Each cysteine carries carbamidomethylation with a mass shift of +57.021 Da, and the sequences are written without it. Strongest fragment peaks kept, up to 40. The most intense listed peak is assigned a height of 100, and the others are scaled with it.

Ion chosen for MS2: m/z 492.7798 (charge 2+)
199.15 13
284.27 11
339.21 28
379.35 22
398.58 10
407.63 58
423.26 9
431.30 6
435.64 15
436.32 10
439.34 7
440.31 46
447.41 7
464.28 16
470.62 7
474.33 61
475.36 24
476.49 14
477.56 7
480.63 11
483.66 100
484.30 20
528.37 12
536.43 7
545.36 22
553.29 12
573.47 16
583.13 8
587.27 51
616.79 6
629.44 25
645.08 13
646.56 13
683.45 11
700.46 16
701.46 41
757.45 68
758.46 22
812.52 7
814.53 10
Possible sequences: {"GILNFTPGR[Label:13C(6)15N(4)]": "99%"}
Modifications: a heavy SILAC label on R9 | Elemental formula: C38[13C]6H71N9[15N]4O12 | Calculated monoisotopic mass: 983.5428 Da | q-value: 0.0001 | Species: Staphylococcus aureus | Precursor neutral mass: 983.545 Da
Fragment assignments:
| m/z | ion |
|---|---|
| 284.27 | b3 |
| 339.21 | y3 |
| 407.63 | y7++ |
| 423.26 | y4-NH3 |
| 440.31 | y4 |
| 464.28 | y8++ |
| 483.66 | prec-H2O++ |
| 528.37 | b5-NH3 |
| 545.36 | b5 |
| 587.27 | y5 |
| 629.44 | b6-NH3 |
| 646.56 | b6 |
| 683.45 | y6-H2O |
| 701.46 | y6 |
| 814.53 | y7 |

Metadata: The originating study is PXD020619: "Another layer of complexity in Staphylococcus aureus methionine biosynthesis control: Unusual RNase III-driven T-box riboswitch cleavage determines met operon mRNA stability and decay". Biological source: Staphylococcus aureus subsp. aureus str. Newman. Cleaved with trypsin. Fragmentation: CID. Expect fragment mass errors of up to 0.5 m/z.